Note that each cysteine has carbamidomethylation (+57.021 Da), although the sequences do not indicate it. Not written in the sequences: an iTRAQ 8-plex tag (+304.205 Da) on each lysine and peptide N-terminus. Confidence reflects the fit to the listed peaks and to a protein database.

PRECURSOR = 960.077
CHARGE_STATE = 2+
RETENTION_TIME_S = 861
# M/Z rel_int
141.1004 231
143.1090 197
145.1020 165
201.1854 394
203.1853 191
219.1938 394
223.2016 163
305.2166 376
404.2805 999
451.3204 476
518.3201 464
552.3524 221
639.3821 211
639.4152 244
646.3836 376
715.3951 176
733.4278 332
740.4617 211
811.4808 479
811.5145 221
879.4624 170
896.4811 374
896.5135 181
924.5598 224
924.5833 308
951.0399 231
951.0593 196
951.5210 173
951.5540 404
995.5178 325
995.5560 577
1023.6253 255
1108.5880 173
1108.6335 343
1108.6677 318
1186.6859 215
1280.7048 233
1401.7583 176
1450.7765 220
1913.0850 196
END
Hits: {"VNQSYVIATSTK": "99%"}
Mods: only the fixed ones
Chemical formula: C71[13C]14H143N21[15N]2O26
Cleavages seen: 9 of 11
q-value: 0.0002
Observed mass: 1918.139 Da
Stretches of unproven order: A8-T9, S10-T11
Fragment assignments: {"451.3204": "y1", "811.4808": "y5", "924.5598": "y6", "1023.6253": "y7", "1186.6859": "y8", "404.2805": "b1", "518.3201": "b2", "646.3836": "b3", "733.4278": "b4", "896.4811": "b5", "995.5560": "b6", "1108.6335": "b7", "1280.7048": "b9", "715.3951": "b4-18", "879.4624": "b5-17", "1450.7765": "b11-18", "951.0593": "parent-18^2", "951.5540": "parent-17^2"}

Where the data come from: In terms of species, the sample is from Arachis hypogaea. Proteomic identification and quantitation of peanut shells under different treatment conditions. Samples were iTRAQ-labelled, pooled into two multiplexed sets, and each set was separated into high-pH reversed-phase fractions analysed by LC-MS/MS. The sample: run type: fraction series; material: shell; extract: high-pH reversed-phase peptide fraction; itraq channels: mixed treatment conditions. Proteolysis: trypsin. For these measurements the instrument was TripleTOF 5600.